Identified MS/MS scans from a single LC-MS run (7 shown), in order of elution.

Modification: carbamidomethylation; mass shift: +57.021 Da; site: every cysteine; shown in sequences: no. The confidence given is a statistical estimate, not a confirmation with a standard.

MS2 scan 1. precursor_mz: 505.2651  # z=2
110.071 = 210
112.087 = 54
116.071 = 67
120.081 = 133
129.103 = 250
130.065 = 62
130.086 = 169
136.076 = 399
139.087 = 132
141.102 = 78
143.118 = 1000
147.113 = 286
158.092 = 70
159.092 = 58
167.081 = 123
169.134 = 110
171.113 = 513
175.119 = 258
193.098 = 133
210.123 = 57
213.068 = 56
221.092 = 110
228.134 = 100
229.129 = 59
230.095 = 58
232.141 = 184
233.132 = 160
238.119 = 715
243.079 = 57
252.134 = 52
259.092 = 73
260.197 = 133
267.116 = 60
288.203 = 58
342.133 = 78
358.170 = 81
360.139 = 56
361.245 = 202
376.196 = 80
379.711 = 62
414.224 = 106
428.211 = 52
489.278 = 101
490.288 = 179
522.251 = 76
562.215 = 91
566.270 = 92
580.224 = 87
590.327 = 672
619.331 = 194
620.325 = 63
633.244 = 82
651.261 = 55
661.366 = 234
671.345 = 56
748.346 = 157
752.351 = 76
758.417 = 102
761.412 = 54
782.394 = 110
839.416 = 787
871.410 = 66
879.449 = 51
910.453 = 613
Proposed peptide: VAGYEETIK
Assignment confidence: near certain
Formula: C45H72N10O16
Mass error: +2.8 ppm
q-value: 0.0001
From protein: TOG domain-containing protein (A0A8R2C6M2)
Identified fragments:
110.071 = 210 unassigned
112.087 = 54 unassigned
116.071 = 67 unassigned
120.081 = 133 unassigned
129.103 = 250 y1-18
130.065 = 62 unassigned
130.086 = 169 y1-17
136.076 = 399 immonium Y
139.087 = 132 unassigned
141.102 = 78 unassigned
143.118 = 1000 a2
147.113 = 286 y1
158.092 = 70 unassigned
159.092 = 58 unassigned
167.081 = 123 unassigned
169.134 = 110 unassigned
171.113 = 513 b2
175.119 = 258 unassigned
193.098 = 133 internal GY-28
210.123 = 57 b3-18
213.068 = 56 unassigned
221.092 = 110 internal GY
228.134 = 100 b3
229.129 = 59 unassigned
230.095 = 58 unassigned
232.141 = 184 unassigned
233.132 = 160 unassigned
238.119 = 715 unassigned
243.079 = 57 unassigned
252.134 = 52 unassigned
259.092 = 73 internal EE
260.197 = 133 y2
267.116 = 60 unassigned
288.203 = 58 unassigned
342.133 = 78 unassigned
358.170 = 81 unassigned
360.139 = 56 internal EET
361.245 = 202 y3
376.196 = 80 unassigned
379.711 = 62 unassigned
414.224 = 106 unassigned
428.211 = 52 unassigned
489.278 = 101 unassigned
490.288 = 179 y4
522.251 = 76 unassigned
562.215 = 91 unassigned
566.270 = 92 unassigned
580.224 = 87 unassigned
590.327 = 672 unassigned
619.331 = 194 y5
620.325 = 63 unassigned
633.244 = 82 unassigned
651.261 = 55 unassigned
661.366 = 234 unassigned
671.345 = 56 unassigned
748.346 = 157 unassigned
752.351 = 76 unassigned
758.417 = 102 unassigned
761.412 = 54 unassigned
782.394 = 110 y6
839.416 = 787 y7
871.410 = 66 unassigned
879.449 = 51 unassigned
910.453 = 613 y8

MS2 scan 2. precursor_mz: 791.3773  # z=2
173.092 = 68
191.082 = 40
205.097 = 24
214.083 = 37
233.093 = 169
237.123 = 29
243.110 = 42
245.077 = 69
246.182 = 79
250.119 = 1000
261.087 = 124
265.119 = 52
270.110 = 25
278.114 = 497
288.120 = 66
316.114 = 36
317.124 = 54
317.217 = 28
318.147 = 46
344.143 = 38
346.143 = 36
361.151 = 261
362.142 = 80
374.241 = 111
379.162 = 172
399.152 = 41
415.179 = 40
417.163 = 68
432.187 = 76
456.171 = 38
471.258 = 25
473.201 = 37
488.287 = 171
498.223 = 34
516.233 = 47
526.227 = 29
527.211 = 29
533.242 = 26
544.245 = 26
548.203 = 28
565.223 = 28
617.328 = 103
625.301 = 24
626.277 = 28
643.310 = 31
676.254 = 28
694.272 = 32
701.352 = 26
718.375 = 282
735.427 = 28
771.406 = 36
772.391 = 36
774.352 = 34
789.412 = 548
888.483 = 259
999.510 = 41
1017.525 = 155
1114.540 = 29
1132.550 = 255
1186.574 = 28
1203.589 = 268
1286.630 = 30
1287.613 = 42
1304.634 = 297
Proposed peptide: NYTADEVATENGAVK
Assignment confidence: near certain
Formula: C66H104N18O27
Mass error: +5.2 ppm
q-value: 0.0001
From protein: Proteasome subunit alpha type (692896, Q2F5X2)
Identified fragments:
173.092 = 68 internal TA
191.082 = 40 unassigned
205.097 = 24 unassigned
214.083 = 37 unassigned
233.093 = 169 unassigned
237.123 = 29 internal YT-28
243.110 = 42 internal NGA
245.077 = 69 internal DE
246.182 = 79 y2
250.119 = 1000 a2
261.087 = 124 b2-17
265.119 = 52 internal YT
270.110 = 25 internal TAD-18
278.114 = 497 b2
288.120 = 66 internal TAD
316.114 = 36 internal ADE
317.124 = 54 unassigned
317.217 = 28 y3
318.147 = 46 unassigned
344.143 = 38 internal DEV
346.143 = 36 unassigned
361.151 = 261 b3-18
362.142 = 80 unassigned
374.241 = 111 y4
379.162 = 172 b3
399.152 = 41 unassigned
415.179 = 40 unassigned
417.163 = 68 internal TADE
432.187 = 76 b4-18
456.171 = 38 unassigned
471.258 = 25 y5-17
473.201 = 37 unassigned
488.287 = 171 y5
498.223 = 34 unassigned
516.233 = 47 unassigned
526.227 = 29 unassigned
527.211 = 29 unassigned
533.242 = 26 unassigned
544.245 = 26 unassigned
548.203 = 28 b5-17
565.223 = 28 b5
617.328 = 103 y6
625.301 = 24 unassigned
626.277 = 28 unassigned
643.310 = 31 unassigned
676.254 = 28 b6-18
694.272 = 32 b6
701.352 = 26 y7-17
718.375 = 282 y7
735.427 = 28 unassigned
771.406 = 36 y8-18
772.391 = 36 y8-17
774.352 = 34 unassigned
789.412 = 548 y8
888.483 = 259 y9
999.510 = 41 y10-18
1017.525 = 155 y10
1114.540 = 29 y11-18
1132.550 = 255 y11
1186.574 = 28 unassigned
1203.589 = 268 y12
1286.630 = 30 y13-18
1287.613 = 42 y13-17
1304.634 = 297 y13

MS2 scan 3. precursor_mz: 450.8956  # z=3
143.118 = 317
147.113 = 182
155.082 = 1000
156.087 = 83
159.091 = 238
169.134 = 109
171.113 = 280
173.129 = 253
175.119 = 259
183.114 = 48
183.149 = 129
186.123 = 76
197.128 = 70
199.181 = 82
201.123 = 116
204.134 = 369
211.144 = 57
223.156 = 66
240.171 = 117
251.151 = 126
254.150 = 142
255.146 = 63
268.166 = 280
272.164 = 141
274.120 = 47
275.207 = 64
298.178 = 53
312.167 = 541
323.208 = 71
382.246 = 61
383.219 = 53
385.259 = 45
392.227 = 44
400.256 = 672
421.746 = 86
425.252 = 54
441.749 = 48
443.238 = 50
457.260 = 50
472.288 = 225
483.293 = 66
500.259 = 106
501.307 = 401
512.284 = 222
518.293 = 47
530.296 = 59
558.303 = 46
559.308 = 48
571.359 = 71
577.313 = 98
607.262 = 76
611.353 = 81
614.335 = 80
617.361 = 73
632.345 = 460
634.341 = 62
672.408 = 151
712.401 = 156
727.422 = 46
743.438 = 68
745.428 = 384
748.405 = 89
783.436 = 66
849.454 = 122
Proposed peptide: ISDWTMVQDKK
Assignment confidence: very likely
Formula: C59H95N15O19S
Mass error: +0.0 ppm
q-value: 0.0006
From protein: Eukaryotic translation initiation factor 3 subunit D (eIF3-S7, Q0ZB77)
Identified fragments:
143.118 = 317 unassigned
147.113 = 182 y1
155.082 = 1000 unassigned
156.087 = 83 unassigned
159.091 = 238 immonium W
169.134 = 109 unassigned
171.113 = 280 unassigned
173.129 = 253 a2
175.119 = 259 unassigned
183.114 = 48 b2-18
183.149 = 129 unassigned
186.123 = 76 unassigned
197.128 = 70 unassigned
199.181 = 82 unassigned
201.123 = 116 b2
204.134 = 369 unassigned
211.144 = 57 unassigned
223.156 = 66 unassigned
240.171 = 117 unassigned
251.151 = 126 unassigned
254.150 = 142 unassigned
255.146 = 63 unassigned
268.166 = 280 unassigned
272.164 = 141 unassigned
274.120 = 47 unassigned
275.207 = 64 y2
298.178 = 53 unassigned
312.167 = 541 unassigned
323.208 = 71 unassigned
382.246 = 61 unassigned
383.219 = 53 unassigned
385.259 = 45 unassigned
392.227 = 44 unassigned
400.256 = 672 unassigned
421.746 = 86 unassigned
425.252 = 54 unassigned
441.749 = 48 unassigned
443.238 = 50 unassigned
457.260 = 50 unassigned
472.288 = 225 unassigned
483.293 = 66 unassigned
500.259 = 106 unassigned
501.307 = 401 unassigned
512.284 = 222 unassigned
518.293 = 47 y4
530.296 = 59 unassigned
558.303 = 46 unassigned
559.308 = 48 unassigned
571.359 = 71 unassigned
577.313 = 98 unassigned
607.262 = 76 unassigned
611.353 = 81 unassigned
614.335 = 80 unassigned
617.361 = 73 y5
632.345 = 460 unassigned
634.341 = 62 unassigned
672.408 = 151 unassigned
712.401 = 156 unassigned
727.422 = 46 unassigned
743.438 = 68 unassigned
745.428 = 384 unassigned
748.405 = 89 y6
783.436 = 66 unassigned
849.454 = 122 y7
Probable second peptide in the scan: GPLMTPVGK, 2+, precursor 450.25. Ions: 155.08 b2, 204.13 y2, 268.17 b3, 400.26 y4, 632.35 y6, 745.43 y7

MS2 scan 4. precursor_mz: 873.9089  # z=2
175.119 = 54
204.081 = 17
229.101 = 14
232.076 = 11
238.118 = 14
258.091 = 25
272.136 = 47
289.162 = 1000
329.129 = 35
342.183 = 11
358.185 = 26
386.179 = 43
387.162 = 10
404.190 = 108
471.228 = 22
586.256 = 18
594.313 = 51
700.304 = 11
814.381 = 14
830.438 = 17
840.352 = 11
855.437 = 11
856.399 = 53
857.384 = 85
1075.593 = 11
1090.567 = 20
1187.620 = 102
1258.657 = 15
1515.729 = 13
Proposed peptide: CAPCAPPYSAANAVAAR
Assignment confidence: very likely
Formula: C73H115N23O23S2
Mass error: +3.1 ppm
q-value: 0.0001
From protein: Phospholipase B-like (A0A8R2R9W6)
Identified fragments:
175.119 = 54 y1
204.081 = 17 a2
229.101 = 14 unassigned
232.076 = 11 b2
238.118 = 14 unassigned
258.091 = 25 unassigned
272.136 = 47 unassigned
289.162 = 1000 unassigned
329.129 = 35 b3
342.183 = 11 unassigned
358.185 = 26 unassigned
386.179 = 43 unassigned
387.162 = 10 unassigned
404.190 = 108 unassigned
471.228 = 22 unassigned
586.256 = 18 unassigned
594.313 = 51 y12^2
700.304 = 11 unassigned
814.381 = 14 unassigned
830.438 = 17 unassigned
840.352 = 11 unassigned
855.437 = 11 unassigned
856.399 = 53 unassigned
857.384 = 85 unassigned
1075.593 = 11 unassigned
1090.567 = 20 y11
1187.620 = 102 y12
1258.657 = 15 y13
1515.729 = 13 y15

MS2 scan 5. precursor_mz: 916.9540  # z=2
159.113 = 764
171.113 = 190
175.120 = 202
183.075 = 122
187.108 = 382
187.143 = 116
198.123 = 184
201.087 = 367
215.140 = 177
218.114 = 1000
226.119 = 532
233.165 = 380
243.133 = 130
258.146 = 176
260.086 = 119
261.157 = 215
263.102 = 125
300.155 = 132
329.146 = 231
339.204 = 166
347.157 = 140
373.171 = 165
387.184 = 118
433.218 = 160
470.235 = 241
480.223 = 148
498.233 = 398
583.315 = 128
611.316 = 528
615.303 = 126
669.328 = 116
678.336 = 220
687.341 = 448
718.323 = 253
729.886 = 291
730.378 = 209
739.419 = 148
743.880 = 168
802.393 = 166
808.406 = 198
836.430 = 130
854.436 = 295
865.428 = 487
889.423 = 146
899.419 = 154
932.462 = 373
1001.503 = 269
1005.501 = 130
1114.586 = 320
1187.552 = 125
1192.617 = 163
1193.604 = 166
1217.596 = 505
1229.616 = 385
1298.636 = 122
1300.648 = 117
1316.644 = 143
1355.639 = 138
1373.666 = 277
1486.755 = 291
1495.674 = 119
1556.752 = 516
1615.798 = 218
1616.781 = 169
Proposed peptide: SVSSHLKDFLDSGLEAQ
Assignment confidence: near certain
Formula: C79H125N21O29
Mass error: -1.0 ppm
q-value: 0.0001
Identified fragments:
159.113 = 764 a2
171.113 = 190 internal GL
175.120 = 202 unassigned
183.075 = 122 unassigned
187.108 = 382 b2
187.143 = 116 unassigned
198.123 = 184 unassigned
201.087 = 367 y2-17
215.140 = 177 internal LE-28
218.114 = 1000 y2
226.119 = 532 unassigned
233.165 = 380 internal FL-28
243.133 = 130 internal LE
258.146 = 176 internal SGL
260.086 = 119 internal DSG
261.157 = 215 internal FL
263.102 = 125 internal DF
300.155 = 132 internal GLE
329.146 = 231 y3-18
339.204 = 166 unassigned
347.157 = 140 y3
373.171 = 165 internal LDSG
387.184 = 118 unassigned
433.218 = 160 unassigned
470.235 = 241 a5
480.223 = 148 b5-18
498.233 = 398 b5
583.315 = 128 unassigned
611.316 = 528 b6
615.303 = 126 b11^2
669.328 = 116 unassigned
678.336 = 220 b13-18^2
687.341 = 448 b13^2
718.323 = 253 unassigned
729.886 = 291 unassigned
730.378 = 209 unassigned
739.419 = 148 b7
743.880 = 168 b14^2
802.393 = 166 unassigned
808.406 = 198 b15^2
836.430 = 130 b8-18
854.436 = 295 b8
865.428 = 487 unassigned
889.423 = 146 unassigned
899.419 = 154 unassigned
932.462 = 373 unassigned
1001.503 = 269 b9
1005.501 = 130 unassigned
1114.586 = 320 b10
1187.552 = 125 unassigned
1192.617 = 163 unassigned
1193.604 = 166 unassigned
1217.596 = 505 unassigned
1229.616 = 385 b11
1298.636 = 122 b12-18
1300.648 = 117 unassigned
1316.644 = 143 b12
1355.639 = 138 b13-18
1373.666 = 277 b13
1486.755 = 291 b14
1495.674 = 119 unassigned
1556.752 = 516 unassigned
1615.798 = 218 b15
1616.781 = 169 unassigned

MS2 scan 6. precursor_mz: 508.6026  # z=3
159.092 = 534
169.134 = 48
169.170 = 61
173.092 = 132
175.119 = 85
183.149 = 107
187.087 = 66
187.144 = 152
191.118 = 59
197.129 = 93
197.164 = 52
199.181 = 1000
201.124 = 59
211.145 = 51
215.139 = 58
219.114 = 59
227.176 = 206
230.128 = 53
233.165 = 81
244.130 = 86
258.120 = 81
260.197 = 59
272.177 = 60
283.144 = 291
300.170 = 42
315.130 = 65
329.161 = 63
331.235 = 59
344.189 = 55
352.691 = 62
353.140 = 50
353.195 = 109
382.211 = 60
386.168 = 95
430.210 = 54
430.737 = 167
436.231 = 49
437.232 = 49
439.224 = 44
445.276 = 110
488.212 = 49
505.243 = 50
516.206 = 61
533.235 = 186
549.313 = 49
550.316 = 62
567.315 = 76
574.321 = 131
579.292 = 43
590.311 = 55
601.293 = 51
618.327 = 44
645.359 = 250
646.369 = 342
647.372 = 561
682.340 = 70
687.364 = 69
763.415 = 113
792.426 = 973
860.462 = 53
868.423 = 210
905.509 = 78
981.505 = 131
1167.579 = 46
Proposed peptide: ITAAWLWDKYEK
Assignment confidence: near certain
Formula: C74H106N16O19
Mass error: +2.6 ppm
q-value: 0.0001
From protein: Acyl-coenzyme A oxidase (A0A8R2AQ65)
Identified fragments:
159.092 = 534 immonium W
169.134 = 48 unassigned
169.170 = 61 unassigned
173.092 = 132 unassigned
175.119 = 85 unassigned
183.149 = 107 unassigned
187.087 = 66 unassigned
187.144 = 152 a2
191.118 = 59 unassigned
197.129 = 93 b2-18
197.164 = 52 unassigned
199.181 = 1000 unassigned
201.124 = 59 unassigned
211.145 = 51 unassigned
215.139 = 58 b2
219.114 = 59 unassigned
227.176 = 206 unassigned
230.128 = 53 unassigned
233.165 = 81 unassigned
244.130 = 86 unassigned
258.120 = 81 unassigned
260.197 = 59 unassigned
272.177 = 60 unassigned
283.144 = 291 unassigned
300.170 = 42 unassigned
315.130 = 65 unassigned
329.161 = 63 unassigned
331.235 = 59 unassigned
344.189 = 55 unassigned
352.691 = 62 unassigned
353.140 = 50 unassigned
353.195 = 109 unassigned
382.211 = 60 unassigned
386.168 = 95 unassigned
430.210 = 54 unassigned
430.737 = 167 unassigned
436.231 = 49 unassigned
437.232 = 49 unassigned
439.224 = 44 y3
445.276 = 110 unassigned
488.212 = 49 unassigned
505.243 = 50 unassigned
516.206 = 61 unassigned
533.235 = 186 unassigned
549.313 = 49 unassigned
550.316 = 62 unassigned
567.315 = 76 y4
574.321 = 131 unassigned
579.292 = 43 unassigned
590.311 = 55 unassigned
601.293 = 51 unassigned
618.327 = 44 unassigned
645.359 = 250 unassigned
646.369 = 342 unassigned
647.372 = 561 unassigned
682.340 = 70 y5
687.364 = 69 unassigned
763.415 = 113 unassigned
792.426 = 973 unassigned
860.462 = 53 unassigned
868.423 = 210 y6
905.509 = 78 unassigned
981.505 = 131 y7
1167.579 = 46 y8

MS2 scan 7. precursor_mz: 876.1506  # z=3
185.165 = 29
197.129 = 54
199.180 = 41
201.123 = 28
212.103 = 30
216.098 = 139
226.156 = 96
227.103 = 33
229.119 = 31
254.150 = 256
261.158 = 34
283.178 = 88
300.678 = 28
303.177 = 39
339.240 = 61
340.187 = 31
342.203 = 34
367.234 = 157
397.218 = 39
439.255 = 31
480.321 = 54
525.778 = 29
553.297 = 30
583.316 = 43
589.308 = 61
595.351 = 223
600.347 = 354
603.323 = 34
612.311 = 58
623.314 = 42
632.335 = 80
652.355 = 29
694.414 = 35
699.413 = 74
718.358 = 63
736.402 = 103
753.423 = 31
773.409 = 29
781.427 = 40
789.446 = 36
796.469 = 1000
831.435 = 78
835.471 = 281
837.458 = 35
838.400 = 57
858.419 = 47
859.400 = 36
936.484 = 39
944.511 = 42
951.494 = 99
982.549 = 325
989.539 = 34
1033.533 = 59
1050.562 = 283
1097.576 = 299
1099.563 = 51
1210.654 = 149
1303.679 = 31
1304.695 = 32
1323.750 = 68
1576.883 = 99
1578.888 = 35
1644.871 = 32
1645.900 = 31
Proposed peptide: TNPGKNPEIVPGVLLDWPVPTVQR
Assignment confidence: near certain
Formula: C120H192N32O34
Mass error: +0.8 ppm
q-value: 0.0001
Identified fragments:
185.165 = 29 unassigned
197.129 = 54 internal VP
199.180 = 41 unassigned
201.123 = 28 internal TV
212.103 = 30 internal NP
216.098 = 139 b2
226.156 = 96 unassigned
227.103 = 33 internal PE
229.119 = 31 internal LD
254.150 = 256 internal VPG
261.158 = 34 unassigned
283.178 = 88 internal PGK
300.678 = 28 y5^2
303.177 = 39 y2
339.240 = 61 unassigned
340.187 = 31 internal PEI
342.203 = 34 internal EIV
367.234 = 157 internal IVPG
397.218 = 39 internal NPGK
439.255 = 31 internal PEIV
480.321 = 54 internal PGVLL
525.778 = 29 b10^2
553.297 = 30 unassigned
583.316 = 43 y5-17
589.308 = 61 unassigned
595.351 = 223 unassigned
600.347 = 354 y5
603.323 = 34 unassigned
612.311 = 58 b6
623.314 = 42 internal PGKNPE
632.335 = 80 unassigned
652.355 = 29 b13^2
694.414 = 35 unassigned
699.413 = 74 y6
718.358 = 63 unassigned
736.402 = 103 unassigned
753.423 = 31 unassigned
773.409 = 29 unassigned
781.427 = 40 unassigned
789.446 = 36 unassigned
796.469 = 1000 y7
831.435 = 78 unassigned
835.471 = 281 unassigned
837.458 = 35 unassigned
838.400 = 57 b8
858.419 = 47 unassigned
859.400 = 36 unassigned
936.484 = 39 unassigned
944.511 = 42 unassigned
951.494 = 99 b9
982.549 = 325 y8
989.539 = 34 unassigned
1033.533 = 59 b10-17
1050.562 = 283 b10
1097.576 = 299 y9
1099.563 = 51 unassigned
1210.654 = 149 y10
1303.679 = 31 unassigned
1304.695 = 32 unassigned
1323.750 = 68 y11
1576.883 = 99 y14
1578.888 = 35 unassigned
1644.871 = 32 unassigned
1645.900 = 31 unassigned

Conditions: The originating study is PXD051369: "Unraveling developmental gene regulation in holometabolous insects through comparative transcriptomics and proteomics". Species sampled: Bombyx mori. Sample conditions: material: whole animal; time: egg, freshly laid (white); stage: egg. Proteins were proteolysed with trypsin. Instrument: Orbitrap Exploris 480; fragmentation: HCD.